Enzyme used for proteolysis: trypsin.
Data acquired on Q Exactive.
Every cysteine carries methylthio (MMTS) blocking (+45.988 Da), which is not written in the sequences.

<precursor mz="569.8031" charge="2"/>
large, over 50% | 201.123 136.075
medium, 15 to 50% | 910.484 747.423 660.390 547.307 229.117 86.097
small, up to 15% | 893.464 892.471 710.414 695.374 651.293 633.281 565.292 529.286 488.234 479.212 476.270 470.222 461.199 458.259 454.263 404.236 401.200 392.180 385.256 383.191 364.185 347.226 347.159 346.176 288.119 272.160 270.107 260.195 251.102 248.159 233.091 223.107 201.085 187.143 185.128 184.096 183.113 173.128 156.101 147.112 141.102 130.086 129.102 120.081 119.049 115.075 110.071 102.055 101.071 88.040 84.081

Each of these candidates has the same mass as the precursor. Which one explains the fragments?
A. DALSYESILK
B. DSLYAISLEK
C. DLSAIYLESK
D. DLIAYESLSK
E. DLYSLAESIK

E, sequence DLYSLAESIK. Matched ions (b and y): 2 for A, 4 for B, 4 for C, 4 for D and 11 for E.

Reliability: confident, 99%
Fragment assignments: Imm-K-NH3 = 84.081, Imm-L/I = 86.097, a1 = 88.040, Imm-E = 102.055, y1-H2O = 129.102, y1-NH3 = 130.086, Imm-Y = 136.075, y1 = 147.112, int(LA) = 185.128, int(AE) = 201.085, a2 = 201.123, int(YS-CO) = 223.107, b2 = 229.117, int(YS-H2O) = 233.091, int(YS) = 251.102, y2 = 260.195, int(AES-H2O) = 270.107, int(SLA) = 272.160, int(AES) = 288.119, y3 = 347.226, a3 = 364.185, b3 = 392.180, int(SLAE) = 401.200, y4-H2O = 458.259, b4-H2O = 461.199, y4 = 476.270, b4 = 479.212, y5 = 547.307, y6 = 660.390, y7 = 747.423, y8-H2O = 892.471, y8-NH3 = 893.464, y8 = 910.484